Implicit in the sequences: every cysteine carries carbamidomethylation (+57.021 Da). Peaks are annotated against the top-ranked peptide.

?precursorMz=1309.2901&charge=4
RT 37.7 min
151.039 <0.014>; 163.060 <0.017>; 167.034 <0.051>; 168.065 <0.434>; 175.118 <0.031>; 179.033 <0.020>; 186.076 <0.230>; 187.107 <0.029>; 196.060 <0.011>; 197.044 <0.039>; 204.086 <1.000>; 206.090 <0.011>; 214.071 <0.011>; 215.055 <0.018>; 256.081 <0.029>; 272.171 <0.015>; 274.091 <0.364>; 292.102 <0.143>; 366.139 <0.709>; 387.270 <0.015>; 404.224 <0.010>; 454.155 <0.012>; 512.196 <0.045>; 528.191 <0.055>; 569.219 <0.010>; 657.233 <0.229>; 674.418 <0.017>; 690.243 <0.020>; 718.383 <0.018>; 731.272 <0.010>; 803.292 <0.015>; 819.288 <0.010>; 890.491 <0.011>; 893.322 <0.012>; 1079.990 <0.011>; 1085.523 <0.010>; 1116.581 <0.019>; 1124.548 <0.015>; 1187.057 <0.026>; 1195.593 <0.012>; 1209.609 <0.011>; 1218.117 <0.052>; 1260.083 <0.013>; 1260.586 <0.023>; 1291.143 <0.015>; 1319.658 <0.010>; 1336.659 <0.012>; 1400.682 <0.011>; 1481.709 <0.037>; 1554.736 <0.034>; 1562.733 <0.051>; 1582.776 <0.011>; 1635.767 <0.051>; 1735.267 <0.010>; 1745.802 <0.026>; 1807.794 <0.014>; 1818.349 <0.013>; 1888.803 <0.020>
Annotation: 175.118: y1 +R; 404.224: y4 +ATG; 718.383: y7 +SNL; 1124.548: y10 +CFV; 1195.593: y11 +A; 168.065: oxonium HexNAc-2H2O; 186.076: oxonium HexNAc-H2O; 204.086: oxonium HexNAc; 274.091: oxonium NeuAc-H2O; 292.102: oxonium NeuAc; 366.139: oxonium HexHexNAc; 528.191: oxonium Hex2HexNAc; 657.233: oxonium HexHexNAcNeuAc; 1085.523: Y0^2+; 1187.057: Y1^2+; 187.107: internal VS
Rank 1: ITPNNNGTYACFVSNLATGR with an N-glycan of about 3064 Da, composition not settled, 90%

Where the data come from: Peptides were produced with trypsin as the protease. Fragmentation: HCD.